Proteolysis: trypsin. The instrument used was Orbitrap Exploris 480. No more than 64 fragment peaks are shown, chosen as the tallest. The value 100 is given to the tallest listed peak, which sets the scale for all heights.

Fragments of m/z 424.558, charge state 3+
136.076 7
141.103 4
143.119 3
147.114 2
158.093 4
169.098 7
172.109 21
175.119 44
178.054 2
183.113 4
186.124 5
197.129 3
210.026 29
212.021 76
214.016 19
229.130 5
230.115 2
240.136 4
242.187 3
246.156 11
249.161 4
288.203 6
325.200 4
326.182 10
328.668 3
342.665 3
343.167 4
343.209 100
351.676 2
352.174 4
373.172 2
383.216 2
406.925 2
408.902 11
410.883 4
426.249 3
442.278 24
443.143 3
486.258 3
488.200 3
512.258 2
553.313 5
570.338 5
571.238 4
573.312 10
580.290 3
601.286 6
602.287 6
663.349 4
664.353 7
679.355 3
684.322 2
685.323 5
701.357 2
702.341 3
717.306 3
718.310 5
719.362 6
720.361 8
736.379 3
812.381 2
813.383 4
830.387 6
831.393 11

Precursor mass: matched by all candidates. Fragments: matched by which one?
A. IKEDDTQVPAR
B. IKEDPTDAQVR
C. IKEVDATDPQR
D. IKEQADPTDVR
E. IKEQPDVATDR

Final answer: A, IKEDDTQVPAR. Tally of matched b and y ions: 10 for A, 3 for B, 2 for C, 4 for D and 2 for E.

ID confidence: near certain, 99%
Annotation:
int. PA-CO 141.103
y1-NH3 158.093
int. PA 169.098
y3^2 172.109
y1 175.119
int. VP 197.129
y2-NH3 229.130
int. TQ 230.115
b2 242.187
y2 246.156
y3-H2O 325.200
y3-NH3 326.182
b6-H2O^2 342.665
y3 343.209
int. KED 373.172
y4 442.278
b4 486.258
int. KEDD 488.200
y5-NH3 553.313
y5 570.338
b5 601.286
b6-H2O 684.322
b7-H2O 812.381
b7 830.387